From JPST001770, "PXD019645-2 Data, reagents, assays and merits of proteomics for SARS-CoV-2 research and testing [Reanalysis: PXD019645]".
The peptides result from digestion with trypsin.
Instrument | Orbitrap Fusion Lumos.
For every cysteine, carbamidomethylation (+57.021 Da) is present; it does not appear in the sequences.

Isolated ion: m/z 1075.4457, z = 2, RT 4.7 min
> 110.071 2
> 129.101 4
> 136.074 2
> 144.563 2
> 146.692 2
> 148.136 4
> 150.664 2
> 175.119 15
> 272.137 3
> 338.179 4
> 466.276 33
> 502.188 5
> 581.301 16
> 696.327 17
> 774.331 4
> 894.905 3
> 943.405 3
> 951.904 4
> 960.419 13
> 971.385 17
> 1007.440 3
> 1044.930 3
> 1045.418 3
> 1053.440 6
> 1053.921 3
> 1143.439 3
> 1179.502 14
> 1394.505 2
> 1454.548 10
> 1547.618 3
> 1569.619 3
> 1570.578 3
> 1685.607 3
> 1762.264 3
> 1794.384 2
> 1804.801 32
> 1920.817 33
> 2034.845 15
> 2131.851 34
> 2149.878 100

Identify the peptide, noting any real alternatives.
DDDRTPGLHGDCDDDKYR (99%)

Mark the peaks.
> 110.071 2 imm(H)
> 129.101 4 ?
> 136.074 2 imm(Y)
> 144.563 2 ?
> 146.692 2 ?
> 148.136 4 ?
> 150.664 2 ?
> 175.119 15 y1
> 272.137 3 int(DR)
> 338.179 4 y2
> 466.276 33 y3
> 502.188 5 b4
> 581.301 16 y4
> 696.327 17 y5
> 774.331 4 y13++
> 894.905 3 ?
> 943.405 3 ?
> 951.904 4 y16-NH3++
> 960.419 13 y16++
> 971.385 17 y7
> 1007.440 3 b9
> 1044.930 3 ?
> 1045.418 3 ?
> 1053.440 6 ?
> 1053.921 3 ?
> 1143.439 3 y9
> 1179.502 14 b11
> 1394.505 2 ?
> 1454.548 10 b13
> 1547.618 3 ?
> 1569.619 3 ?
> 1570.578 3 ?
> 1685.607 3 ?
> 1762.264 3 ?
> 1794.384 2 ?
> 1804.801 32 y15
> 1920.817 33 ?
> 2034.845 15 y17
> 2131.851 34 ?
> 2149.878 100 prec

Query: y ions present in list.
y1, y2, y3, y4, y5, y7, y9, y13, y15, y16 and y17.

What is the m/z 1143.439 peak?
mz=1143.439; ion=y9; description=the last 9 residues (GDCDDDKYR), charge 1+

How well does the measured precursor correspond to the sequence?
The expected m/z is 1075.4456, making the error +0.1 ppm.

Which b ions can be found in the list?
b4, b9, b11 and b13.